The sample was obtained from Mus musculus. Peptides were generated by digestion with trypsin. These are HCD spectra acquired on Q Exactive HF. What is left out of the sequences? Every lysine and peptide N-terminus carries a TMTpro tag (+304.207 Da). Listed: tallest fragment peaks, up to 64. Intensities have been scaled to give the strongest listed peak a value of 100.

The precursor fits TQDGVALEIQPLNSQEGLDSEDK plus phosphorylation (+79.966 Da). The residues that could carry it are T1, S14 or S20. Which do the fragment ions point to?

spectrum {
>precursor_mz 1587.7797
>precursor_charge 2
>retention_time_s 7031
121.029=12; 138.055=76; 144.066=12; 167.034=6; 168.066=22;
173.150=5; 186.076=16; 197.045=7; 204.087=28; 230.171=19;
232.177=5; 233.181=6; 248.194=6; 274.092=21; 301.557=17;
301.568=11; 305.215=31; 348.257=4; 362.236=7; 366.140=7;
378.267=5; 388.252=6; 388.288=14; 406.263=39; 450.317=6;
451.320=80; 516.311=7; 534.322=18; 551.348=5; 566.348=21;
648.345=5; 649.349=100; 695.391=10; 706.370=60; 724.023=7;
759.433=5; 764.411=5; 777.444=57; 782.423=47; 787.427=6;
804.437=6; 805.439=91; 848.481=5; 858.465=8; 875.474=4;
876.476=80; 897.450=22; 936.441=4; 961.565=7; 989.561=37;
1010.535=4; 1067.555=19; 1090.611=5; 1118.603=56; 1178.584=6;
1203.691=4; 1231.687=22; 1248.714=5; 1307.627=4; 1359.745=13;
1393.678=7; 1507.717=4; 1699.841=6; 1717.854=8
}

Localization to S14 is in line with y4 at 782.423, y5 at 897.450 and y7 at 1067.555; localization to S20 is not. S14 fits b3 at 649.349, b5 at 805.439 and b6 at 876.476; the alternative, T1, fails to. It is on S14, making the peptide TQDGVALEIQPLNS(+79.97)QEGLDSEDK.

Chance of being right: 90%
Fragment ions:
tag ion	305.215
a1	378.267
b1	406.263
y1	451.320
b2-H2O	516.311
b2	534.322
y2	566.348
b3	649.349
y3	695.391
b4	706.370
y4-H2O	764.411
a5	777.444
y4	782.423
b5-H2O	787.427
b5	805.439
a6	848.481
b6-H2O	858.465
b6	876.476
y5	897.450
a7	961.565
b7	989.561
y6	1010.535
y7	1067.555
a8	1090.611
b8	1118.603
y8-H2O	1178.584
a9	1203.691
b9	1231.687
y9-NH3	1307.627
b10	1359.745
y10-H3PO4	1393.678
y11-H3PO4	1507.717
y13-H3PO4	1717.854